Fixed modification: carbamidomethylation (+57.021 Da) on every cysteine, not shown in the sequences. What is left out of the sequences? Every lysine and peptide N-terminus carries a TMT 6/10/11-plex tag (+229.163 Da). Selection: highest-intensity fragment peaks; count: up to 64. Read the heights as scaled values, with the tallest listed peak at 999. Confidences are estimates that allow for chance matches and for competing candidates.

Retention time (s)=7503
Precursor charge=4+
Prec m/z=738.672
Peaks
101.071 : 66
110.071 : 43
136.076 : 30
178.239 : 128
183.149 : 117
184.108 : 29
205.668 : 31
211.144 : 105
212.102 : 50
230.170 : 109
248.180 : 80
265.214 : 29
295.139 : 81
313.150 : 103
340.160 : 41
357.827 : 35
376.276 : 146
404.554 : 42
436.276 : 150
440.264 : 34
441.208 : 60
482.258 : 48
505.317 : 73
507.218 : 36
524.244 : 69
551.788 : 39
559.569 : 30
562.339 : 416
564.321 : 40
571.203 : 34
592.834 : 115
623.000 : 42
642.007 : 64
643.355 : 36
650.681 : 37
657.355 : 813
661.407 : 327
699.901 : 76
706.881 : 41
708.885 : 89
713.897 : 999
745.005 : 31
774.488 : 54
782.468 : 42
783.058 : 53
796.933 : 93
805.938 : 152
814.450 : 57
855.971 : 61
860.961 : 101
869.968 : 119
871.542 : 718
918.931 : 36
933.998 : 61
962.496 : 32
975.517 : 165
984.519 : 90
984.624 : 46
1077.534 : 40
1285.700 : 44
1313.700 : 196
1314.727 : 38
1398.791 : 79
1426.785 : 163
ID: VRPAEPFTGELPSQQTLPIVGEK, almost certain
Calculated monoisotopic mass: 2950.6534 Da | Bonds covered: 16 of 22 | Source protein: acetyl-CoA carboxylase (ACACB, A0ABI8AE72) | Protein positions: 967-989 | Residues the ladder does not order: V1-E5, F7-T8, P12-S13
Peak labels:
  376.276 y1
  505.317 y2
  562.339 y3
  661.407 y4
  774.488 y5
  871.542 y6
  436.276 y6(2+)
  984.624 y7
  782.468 b5
  440.264 b6(2+)
  564.321 b8(2+)
  592.834 b9(2+)
  1313.700 b10
  657.355 b10(2+)
  1426.785 b11
  713.897 b11(2+)
  805.938 b13(2+)
  869.968 b14(2+)
  933.998 b15(2+)
  984.519 b16(2+)
  796.933 b13-H2O(2+)
  860.961 b14-H2O(2+)
  975.517 b16-H2O(2+)
  1285.700 a10
  1398.791 a11
  183.149 int(LP-CO)
  211.144 int(LP)
  295.139 int(PSQ-H2O)
  313.150 int(PSQ)
  441.208 int(PSQQ)
  101.071 imm Q
  230.170 tag ion

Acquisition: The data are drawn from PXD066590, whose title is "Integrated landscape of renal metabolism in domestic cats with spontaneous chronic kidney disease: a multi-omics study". Organism: Felis catus. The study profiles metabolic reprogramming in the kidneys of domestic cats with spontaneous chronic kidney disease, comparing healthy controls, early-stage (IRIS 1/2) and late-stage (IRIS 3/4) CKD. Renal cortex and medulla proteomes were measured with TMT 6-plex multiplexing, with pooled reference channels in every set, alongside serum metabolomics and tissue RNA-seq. Experimental condition: material: kidney medulla. Proteolysis was carried out with trypsin. MS/MS acquired on Orbitrap Fusion Lumos.